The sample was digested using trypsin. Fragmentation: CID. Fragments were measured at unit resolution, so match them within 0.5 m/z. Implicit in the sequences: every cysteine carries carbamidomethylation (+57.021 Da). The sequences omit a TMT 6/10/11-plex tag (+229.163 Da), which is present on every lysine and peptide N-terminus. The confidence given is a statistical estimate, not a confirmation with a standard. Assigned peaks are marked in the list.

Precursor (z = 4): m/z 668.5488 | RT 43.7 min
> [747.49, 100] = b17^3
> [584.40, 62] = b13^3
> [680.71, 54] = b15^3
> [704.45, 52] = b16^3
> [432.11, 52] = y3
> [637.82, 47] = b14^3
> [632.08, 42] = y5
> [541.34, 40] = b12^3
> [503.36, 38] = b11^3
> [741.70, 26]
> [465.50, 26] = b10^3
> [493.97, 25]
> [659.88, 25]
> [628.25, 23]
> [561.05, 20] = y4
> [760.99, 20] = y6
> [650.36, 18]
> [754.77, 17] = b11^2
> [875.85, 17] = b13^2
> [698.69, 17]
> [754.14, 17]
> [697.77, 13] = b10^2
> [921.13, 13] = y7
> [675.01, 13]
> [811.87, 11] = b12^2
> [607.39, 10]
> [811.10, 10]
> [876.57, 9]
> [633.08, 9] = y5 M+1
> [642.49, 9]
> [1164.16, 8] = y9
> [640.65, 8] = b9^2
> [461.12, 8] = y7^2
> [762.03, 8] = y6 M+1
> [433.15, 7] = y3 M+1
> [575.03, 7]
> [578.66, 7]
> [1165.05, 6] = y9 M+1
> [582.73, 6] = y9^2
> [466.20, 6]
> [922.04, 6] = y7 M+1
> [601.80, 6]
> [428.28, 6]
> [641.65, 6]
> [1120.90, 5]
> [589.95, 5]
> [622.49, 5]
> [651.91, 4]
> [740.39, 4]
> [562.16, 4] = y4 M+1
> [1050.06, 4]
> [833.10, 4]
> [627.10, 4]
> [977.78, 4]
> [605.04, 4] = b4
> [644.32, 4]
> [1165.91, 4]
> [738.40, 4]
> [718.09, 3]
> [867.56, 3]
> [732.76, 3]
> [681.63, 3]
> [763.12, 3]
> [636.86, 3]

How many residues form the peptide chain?
The peptide has 20 residues.

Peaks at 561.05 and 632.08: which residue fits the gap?
Spacing 71.03 -> alanine (A), residue mass 71.04.

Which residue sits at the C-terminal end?
Arginine, written R.

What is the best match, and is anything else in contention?
GFNGIHCQHNINECEAEPCR
Est. probability: 0.99

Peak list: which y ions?
y3, y4, y5, y6, y7 and y9.

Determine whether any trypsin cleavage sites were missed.
Missed sites: 0.

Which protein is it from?
EGF-like repeat and discoidin I-like domain-containing protein 3 (Edil3, O35474), residues 110 to 129.

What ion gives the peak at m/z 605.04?
The m/z 605.04 peak is b4, meaning the first 4 residues (GFNG), charge 1+.